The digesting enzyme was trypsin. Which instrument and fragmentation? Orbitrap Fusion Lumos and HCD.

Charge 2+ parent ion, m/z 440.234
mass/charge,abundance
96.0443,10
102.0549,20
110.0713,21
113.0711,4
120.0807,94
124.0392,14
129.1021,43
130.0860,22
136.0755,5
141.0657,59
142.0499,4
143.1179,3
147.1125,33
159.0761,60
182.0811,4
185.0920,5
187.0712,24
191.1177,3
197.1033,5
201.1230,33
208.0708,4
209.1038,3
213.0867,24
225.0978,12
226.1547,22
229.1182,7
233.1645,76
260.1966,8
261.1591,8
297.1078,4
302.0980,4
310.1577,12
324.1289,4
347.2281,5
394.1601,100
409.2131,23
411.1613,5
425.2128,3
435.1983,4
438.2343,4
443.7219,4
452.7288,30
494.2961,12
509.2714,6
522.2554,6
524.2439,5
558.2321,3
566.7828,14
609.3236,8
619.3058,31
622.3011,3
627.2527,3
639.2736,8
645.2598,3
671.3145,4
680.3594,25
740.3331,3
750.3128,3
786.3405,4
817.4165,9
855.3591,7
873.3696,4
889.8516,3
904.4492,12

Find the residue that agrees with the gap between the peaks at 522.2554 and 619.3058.
Difference 97.0504, in line with proline (P) (residue mass 97.0528).

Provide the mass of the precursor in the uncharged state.
Taking the proton mass 1.00728 off the m/z and then multiplying by 2 gives 878.453 Da.

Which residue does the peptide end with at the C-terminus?
Tyrosine, symbol Y.

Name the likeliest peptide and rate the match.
{"LFPKPDY": "95%"}

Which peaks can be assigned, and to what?
Imm-F at 120.0807, Imm-Y at 136.0755, y1 at 182.0811, a2 at 233.1645, b2 at 261.1591, y2 at 297.1078, y5²⁺ at 310.1577, y3 at 394.1601, internal PKPD at 438.2343, y4 at 522.2554, y5 at 619.3058